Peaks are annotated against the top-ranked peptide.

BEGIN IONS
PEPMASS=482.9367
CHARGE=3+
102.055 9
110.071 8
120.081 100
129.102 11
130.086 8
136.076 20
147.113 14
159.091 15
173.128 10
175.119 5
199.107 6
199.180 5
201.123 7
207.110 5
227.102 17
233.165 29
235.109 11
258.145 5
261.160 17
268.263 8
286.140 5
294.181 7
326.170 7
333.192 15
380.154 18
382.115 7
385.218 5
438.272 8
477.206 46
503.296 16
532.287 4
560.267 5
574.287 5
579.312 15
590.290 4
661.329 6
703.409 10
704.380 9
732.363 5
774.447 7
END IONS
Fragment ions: y1 +K (147.113), y2 +W (333.192), y4 +GI (503.296), y6 +SL (703.409), y7 +A (774.447), b2 +YA (235.109), b5 +IPE (574.287), y1-H2O (129.102), y1-NH3 (130.086), a2 (207.110), int VAS (258.145), int PEV (326.170), immonium E (102.055), immonium Y (136.076), immonium W (159.091)
Leading candidate: YAIPEVASLGIWK
Confidence: 99%
PTMs: none; Chemical formula: C70H107N15O18; Calculated monoisotopic mass: 1445.7919 Da; Intensity explained: 31%; Bonds covered: 7 of 12; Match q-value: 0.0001; Organism: Danio rerio; Measured neutral mass: 1445.788 Da; Order not shown by the fragments: Y1-A2, I3-E5, S8-L9, G10-I11

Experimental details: Taxon: Danio rerio. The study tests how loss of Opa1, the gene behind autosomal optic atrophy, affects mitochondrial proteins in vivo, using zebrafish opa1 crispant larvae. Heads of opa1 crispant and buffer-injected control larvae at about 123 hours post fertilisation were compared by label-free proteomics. Proteolysis: trypsin. Source instrument: Q Exactive. Charge deconvolution was applied to those fragments whose charge was readable.